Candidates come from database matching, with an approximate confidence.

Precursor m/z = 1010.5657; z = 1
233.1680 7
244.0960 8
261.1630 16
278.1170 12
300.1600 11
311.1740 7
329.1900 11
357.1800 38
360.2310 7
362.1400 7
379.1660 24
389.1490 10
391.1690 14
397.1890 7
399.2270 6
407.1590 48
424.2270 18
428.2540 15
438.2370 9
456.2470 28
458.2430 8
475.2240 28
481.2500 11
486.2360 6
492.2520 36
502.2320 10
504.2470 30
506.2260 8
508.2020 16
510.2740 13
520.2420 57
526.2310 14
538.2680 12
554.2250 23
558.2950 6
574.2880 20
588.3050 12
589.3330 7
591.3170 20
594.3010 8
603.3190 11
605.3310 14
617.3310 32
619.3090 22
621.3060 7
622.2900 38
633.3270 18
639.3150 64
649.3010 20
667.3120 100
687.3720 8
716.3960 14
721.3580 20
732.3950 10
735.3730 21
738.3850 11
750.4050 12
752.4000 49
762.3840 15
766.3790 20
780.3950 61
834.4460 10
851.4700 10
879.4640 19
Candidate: FLYGGELVL [99%]
Formula: C50H75N9O13; Bonds covered: 7 of 8; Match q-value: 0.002; Measured neutral mass: 1009.558 Da; Residues the ladder does not order: F1-L2
Assigned peaks: 750.4050 is y7 | 261.1630 is b2 +FL | 424.2270 is b3 +Y | 481.2500 is b4 +G | 538.2680 is b5 +G | 667.3120 is b6 +E | 780.3950 is b7 +L | 879.4640 is b8 +V | 732.3950 is y7-H2O | 649.3010 is b6-H2O | 762.3840 is b7-H2O | 233.1680 is a2 | 510.2740 is a5 | 639.3150 is a6 | 752.4000 is a7 | 851.4700 is a8 | 244.0960 is internal GGE | 278.1170 is internal YGG | 300.1600 is internal GEL | 357.1800 is internal GGEL | 399.2270 is internal GELV | 407.1590 is internal YGGE

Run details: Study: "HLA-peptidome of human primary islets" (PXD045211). This sample is of Homo sapiens origin. Recorded for this sample: material: pancreatic islets; clinical group: non-diabetic donor; treatment: none (untreated); extract: HLA class I-bound peptides (W6/32 immunoprecipitation). Note that the peptides were measured with no protease digestion. Instrument of acquisition: timsTOF SCP.